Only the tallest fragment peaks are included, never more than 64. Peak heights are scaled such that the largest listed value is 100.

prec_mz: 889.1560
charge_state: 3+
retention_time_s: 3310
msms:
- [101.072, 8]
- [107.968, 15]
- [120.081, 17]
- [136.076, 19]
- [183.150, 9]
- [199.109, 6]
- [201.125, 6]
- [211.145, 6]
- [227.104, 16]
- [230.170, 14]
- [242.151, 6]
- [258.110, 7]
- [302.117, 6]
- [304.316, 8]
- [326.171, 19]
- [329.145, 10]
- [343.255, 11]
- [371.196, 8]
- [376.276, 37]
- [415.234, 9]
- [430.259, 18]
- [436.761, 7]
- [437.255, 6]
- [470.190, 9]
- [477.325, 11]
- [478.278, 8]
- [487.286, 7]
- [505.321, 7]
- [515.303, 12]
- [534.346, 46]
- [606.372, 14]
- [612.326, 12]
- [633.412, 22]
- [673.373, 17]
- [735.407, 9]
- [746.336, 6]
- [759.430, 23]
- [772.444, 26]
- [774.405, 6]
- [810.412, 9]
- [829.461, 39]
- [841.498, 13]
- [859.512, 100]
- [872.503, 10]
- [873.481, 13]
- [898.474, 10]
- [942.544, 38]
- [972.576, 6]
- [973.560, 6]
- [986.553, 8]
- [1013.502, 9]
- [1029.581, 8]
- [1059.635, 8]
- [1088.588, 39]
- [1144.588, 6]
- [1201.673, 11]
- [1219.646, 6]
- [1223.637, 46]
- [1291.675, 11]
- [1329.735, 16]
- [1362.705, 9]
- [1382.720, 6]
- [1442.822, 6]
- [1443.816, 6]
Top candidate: (+229.16)-IPFGDITDIQIPLDYETEK(+229.16)
Estimated confidence: very strong, 99%
Competing matches: none in contention
Mods: a TMT 6/10/11-plex tag on the N-terminus and a TMT 6/10/11-plex tag on K19
Precursor mass error: +5.9 ppm
Intensity explained: 37%
Bonds covered: 14 of 18
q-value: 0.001
Organism: Rattus norvegicus
Observed mass: 2664.446 Da
Cleavage: one end was not made by the enzyme
Peak annotations:
- y1, 376.276
- y2, 505.321
- y3, 606.372
- y4, 735.407
- y5, 898.474
- y6, 1013.502
- y8, 1223.637
- y8²⁺, 612.326
- b1, 343.255
- b5, 759.430
- b6, 872.503
- b7, 973.560
- b8, 1088.588
- b9, 1201.673
- b10, 1329.735
- b11, 1442.822
- internal-PLD, 326.171
- imm(Q), 101.072
- imm(F), 120.081
- imm(Y), 136.076
- whole tag, 230.170
- b11+i, 1443.816

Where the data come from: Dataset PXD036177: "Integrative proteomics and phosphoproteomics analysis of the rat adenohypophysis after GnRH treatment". The specimen is from Rattus norvegicus. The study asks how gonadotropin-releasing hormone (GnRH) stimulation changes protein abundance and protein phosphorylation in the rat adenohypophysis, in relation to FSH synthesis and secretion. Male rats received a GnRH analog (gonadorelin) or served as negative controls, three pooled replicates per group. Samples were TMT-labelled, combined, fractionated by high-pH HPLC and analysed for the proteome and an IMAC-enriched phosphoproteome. The sample: material: adenohypophysis; multiplexed conditions: negative control and GnRH (gonadorelin) treated. Digestion: trypsin. The spectra come from Q Exactive HF, and fragmentation was by HCD.